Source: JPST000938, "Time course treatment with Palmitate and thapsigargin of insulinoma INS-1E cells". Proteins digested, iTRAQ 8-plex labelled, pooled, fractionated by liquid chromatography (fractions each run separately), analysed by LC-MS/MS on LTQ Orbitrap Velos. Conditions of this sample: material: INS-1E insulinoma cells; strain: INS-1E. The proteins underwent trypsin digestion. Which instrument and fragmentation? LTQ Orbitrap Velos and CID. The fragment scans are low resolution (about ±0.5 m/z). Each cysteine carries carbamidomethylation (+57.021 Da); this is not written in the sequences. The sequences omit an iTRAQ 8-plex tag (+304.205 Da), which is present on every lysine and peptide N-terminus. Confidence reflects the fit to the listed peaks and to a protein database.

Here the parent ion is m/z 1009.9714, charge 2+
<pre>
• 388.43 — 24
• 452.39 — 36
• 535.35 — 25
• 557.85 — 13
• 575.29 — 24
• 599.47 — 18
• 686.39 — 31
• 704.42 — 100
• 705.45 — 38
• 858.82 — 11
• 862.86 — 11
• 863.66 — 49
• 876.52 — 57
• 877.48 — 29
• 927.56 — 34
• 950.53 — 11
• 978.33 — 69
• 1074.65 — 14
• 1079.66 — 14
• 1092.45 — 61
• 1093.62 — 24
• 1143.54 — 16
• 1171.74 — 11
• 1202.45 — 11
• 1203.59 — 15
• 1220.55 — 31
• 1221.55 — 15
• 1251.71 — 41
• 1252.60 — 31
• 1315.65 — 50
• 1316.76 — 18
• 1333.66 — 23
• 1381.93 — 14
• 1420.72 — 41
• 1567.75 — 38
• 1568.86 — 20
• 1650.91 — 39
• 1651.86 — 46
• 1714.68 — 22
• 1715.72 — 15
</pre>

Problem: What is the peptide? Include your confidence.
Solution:
1) M(ox)FSLQSEGDEQQGSR	0.99

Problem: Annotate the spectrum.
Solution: 452.39 -> b1; 575.29 -> y5; 599.47 -> b2; 686.39 -> b3; 704.42 -> y6; 705.45 -> y6 13C; 876.52 -> y8; 877.48 -> y8 13C; 927.56 -> b5; 1092.45 -> y10; 1093.62 -> y10 13C; 1143.54 -> b7; 1203.59 -> y11-NH3; 1220.55 -> y11; 1221.55 -> y11 13C; 1315.65 -> b9; 1316.76 -> b9 13C; 1333.66 -> y12; 1420.72 -> y13; 1567.75 -> y14; 1568.86 -> y14 13C